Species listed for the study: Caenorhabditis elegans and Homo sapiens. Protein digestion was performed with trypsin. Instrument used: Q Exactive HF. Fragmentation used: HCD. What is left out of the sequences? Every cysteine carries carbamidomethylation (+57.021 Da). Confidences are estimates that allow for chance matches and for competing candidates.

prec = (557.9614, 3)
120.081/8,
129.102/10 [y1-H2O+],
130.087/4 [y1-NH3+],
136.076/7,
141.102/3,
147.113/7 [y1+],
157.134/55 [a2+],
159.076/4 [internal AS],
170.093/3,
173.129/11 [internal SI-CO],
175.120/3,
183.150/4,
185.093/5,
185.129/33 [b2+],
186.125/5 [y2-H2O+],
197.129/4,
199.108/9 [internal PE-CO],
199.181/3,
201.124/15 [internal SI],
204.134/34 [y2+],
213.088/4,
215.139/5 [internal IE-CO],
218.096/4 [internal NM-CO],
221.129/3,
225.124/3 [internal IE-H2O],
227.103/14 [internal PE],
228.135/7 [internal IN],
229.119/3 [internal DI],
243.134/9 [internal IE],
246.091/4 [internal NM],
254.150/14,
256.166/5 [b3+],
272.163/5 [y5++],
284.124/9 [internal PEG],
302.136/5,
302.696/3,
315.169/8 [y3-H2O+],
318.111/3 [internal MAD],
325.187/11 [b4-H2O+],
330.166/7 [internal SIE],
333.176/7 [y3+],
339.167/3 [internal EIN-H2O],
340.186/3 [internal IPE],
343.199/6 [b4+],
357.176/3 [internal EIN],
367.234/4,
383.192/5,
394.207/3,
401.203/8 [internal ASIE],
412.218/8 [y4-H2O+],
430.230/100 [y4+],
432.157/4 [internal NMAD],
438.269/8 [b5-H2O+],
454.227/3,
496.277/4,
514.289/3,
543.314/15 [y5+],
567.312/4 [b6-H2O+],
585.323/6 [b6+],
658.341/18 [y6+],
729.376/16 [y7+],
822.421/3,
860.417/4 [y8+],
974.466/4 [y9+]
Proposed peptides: {"ALASIEINMADIPEGK": 0.99}
Molecular formula: C72H122N18O25S
Mass error: +4.4 ppm
Backbone bonds with an ion: 13 of 15
From protein: Cytochrome b-c1 complex subunit Rieske, mitochondrial (isp-1, O44512)
Residues: 149-164
Neutral mass: 1670.862 Da
Stretches of unproven order: A1-L2, I5-E6